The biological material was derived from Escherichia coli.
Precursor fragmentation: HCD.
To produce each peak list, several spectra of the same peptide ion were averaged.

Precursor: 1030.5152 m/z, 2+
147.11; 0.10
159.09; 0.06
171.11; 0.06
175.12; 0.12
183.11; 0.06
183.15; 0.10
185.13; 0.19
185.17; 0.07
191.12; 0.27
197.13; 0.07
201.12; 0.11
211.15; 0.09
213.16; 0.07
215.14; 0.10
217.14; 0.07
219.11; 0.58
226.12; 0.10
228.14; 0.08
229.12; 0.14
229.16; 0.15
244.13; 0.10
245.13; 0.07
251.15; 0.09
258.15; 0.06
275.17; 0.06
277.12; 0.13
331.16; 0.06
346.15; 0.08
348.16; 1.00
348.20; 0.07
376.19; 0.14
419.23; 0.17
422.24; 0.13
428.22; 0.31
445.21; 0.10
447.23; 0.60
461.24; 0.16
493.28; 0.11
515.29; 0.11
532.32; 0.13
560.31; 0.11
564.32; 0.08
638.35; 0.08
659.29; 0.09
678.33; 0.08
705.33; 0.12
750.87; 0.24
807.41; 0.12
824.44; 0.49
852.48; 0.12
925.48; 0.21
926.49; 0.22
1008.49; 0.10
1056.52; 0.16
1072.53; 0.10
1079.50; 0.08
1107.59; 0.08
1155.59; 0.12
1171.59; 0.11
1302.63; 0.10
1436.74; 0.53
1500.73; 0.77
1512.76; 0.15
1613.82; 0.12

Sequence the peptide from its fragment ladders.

Since the precursor at m/z 1030.5152 has charge 2+, its neutral mass is 2059.016 Da.

The y series is read from the C-terminus and starts from water plus a proton (19.018):
y1 147.11: +128.09 = K
y2 275.17: +128.06 = Q
y3 422.24: +147.07 = F
y4 493.28: +71.04 = A
y5 564.32: +71.04 = A
y7 824.44: +260.12 = possibly L/I + M(+15.99), or P + Y (order not shown)
y8 925.48: +101.04 = T
y9 1056.52: +131.04 = M
y10 1155.59: +99.07 = V
y11 1302.63: +147.04 = M(+15.99)
y13 1500.73: +198.10 = possibly P + T (order not shown)
y14 1613.82: +113.09 = L/I
Step from the last y ion to MH+: 446.20 = an unassigned stretch

b-ion ladder, read starting at the N-terminus, from a single proton (1.007):
b2 219.11: +218.10 = possibly A + F (order not shown)
b3 348.16: +129.05 = E
b4 447.23: +99.07 = V
b5 560.31: +113.08 = L/I

These singly charged ions give only part of the sequence: (218.10 Da)EVL(198.10 Da)M[Oxidation]VMT(260.12 Da)AAFQK. Leu and Ile weigh the same, so both are written L.

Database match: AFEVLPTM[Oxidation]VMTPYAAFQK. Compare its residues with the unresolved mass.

218.10 = AF (calculated 218.106)
198.10 = PT (calculated 198.100)
260.12 = PY (calculated 260.116)
Total: 2059.016 Da calculated, 2059.016 Da from the precursor.

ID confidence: highly likely
Runners-up: AFEVLPTMVM[Oxidation]TPYAAFQK, less likely
Ion assignments (best match):
- 147.11: y1
- 183.15: internal-LP-CO
- 185.17: internal-VL-CO
- 191.12: a2
- 201.12: internal-EV-CO
- 211.15: internal-LP
- 213.16: internal-VL
- 219.11: b2
- 229.12: internal-EV
- 258.15: y2-NH3
- 275.17: y2
- 277.12: internal-FE
- 346.15: internal-PTM[Oxidation]
- 348.16: b3
- 376.19: internal-FEV
- 419.23: a4
- 422.24: y3
- 445.21: internal-PTM[Oxidation]V
- 447.23: b4
- 493.28: y4
- 532.32: a5
- 560.31: b5
- 564.32: y5
- 678.33: internal-PYAAFQ
- 750.87: y13^2+
- 807.41: y14^2+
- 824.44: y7
- 925.48: y8
- 926.49: y8 iso1
- 1056.52: y9
- 1155.59: y10
- 1302.63: y11
- 1436.74: y13-CH4SO
- 1500.73: y13
- 1613.82: y14